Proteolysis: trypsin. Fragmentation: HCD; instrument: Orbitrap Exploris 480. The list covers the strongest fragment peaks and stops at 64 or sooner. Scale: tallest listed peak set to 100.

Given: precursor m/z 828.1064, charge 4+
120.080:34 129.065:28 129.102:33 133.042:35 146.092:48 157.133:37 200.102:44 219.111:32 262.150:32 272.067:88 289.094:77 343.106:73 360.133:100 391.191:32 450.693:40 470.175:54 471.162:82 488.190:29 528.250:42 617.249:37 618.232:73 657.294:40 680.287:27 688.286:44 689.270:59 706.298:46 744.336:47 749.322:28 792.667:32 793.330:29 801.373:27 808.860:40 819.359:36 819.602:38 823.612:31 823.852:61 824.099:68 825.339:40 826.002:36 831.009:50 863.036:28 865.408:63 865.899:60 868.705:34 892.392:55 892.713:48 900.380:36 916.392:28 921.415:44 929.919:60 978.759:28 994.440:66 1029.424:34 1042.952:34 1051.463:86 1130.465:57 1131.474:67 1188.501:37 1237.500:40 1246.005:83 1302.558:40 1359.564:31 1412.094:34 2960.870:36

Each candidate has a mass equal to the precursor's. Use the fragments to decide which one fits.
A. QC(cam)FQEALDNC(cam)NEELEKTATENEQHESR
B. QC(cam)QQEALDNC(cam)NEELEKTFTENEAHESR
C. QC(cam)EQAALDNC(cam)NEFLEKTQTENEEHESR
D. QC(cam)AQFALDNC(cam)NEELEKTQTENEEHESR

Candidate D. Looking at matched b and y ions, we get 4 for A, 4 for B, 15 for C and 28 for D.

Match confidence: 99%
Fragment assignments: F immonium at 120.080 | C(cam) immonium at 133.042 | int. AQ at 200.102 | int. FA at 219.111 | y2 at 262.150 | b2-NH3 at 272.067 | b2 at 289.094 | b3-NH3 at 343.106 | b3 at 360.133 | y3 at 391.191 | y7²⁺ at 450.693 | b4-H2O at 470.175 | b4-NH3 at 471.162 | b4 at 488.190 | y4 at 528.250 | b5-H2O at 617.249 | b5-NH3 at 618.232 | y5 at 657.294 | y11²⁺ at 680.287 | b6-H2O at 688.286 | b6-NH3 at 689.270 | b6 at 706.298 | y12²⁺ at 744.336 | y19³⁺ at 792.667 | b7-H2O at 801.373 | y13²⁺ at 808.860 | precursor-NH3⁴⁺ at 823.852 | precursor-NH3⁴⁺ iso1 at 824.099 | y20³⁺ at 831.009 | y14²⁺ at 865.408 | y21³⁺ at 868.705 | y22³⁺ at 892.392 | y7 at 900.380 | b8-H2O at 916.392 | y15-NH3²⁺ at 921.415 | y15²⁺ at 929.919 | y16²⁺ at 994.440 | y8 at 1029.424 | y17-NH3²⁺ at 1042.952 | y17²⁺ at 1051.463 | y9 at 1130.465 | y18²⁺ at 1131.474 | y19²⁺ at 1188.501 | y20-NH3²⁺ at 1237.500 | y20²⁺ at 1246.005 | y21²⁺ at 1302.558 | y11 at 1359.564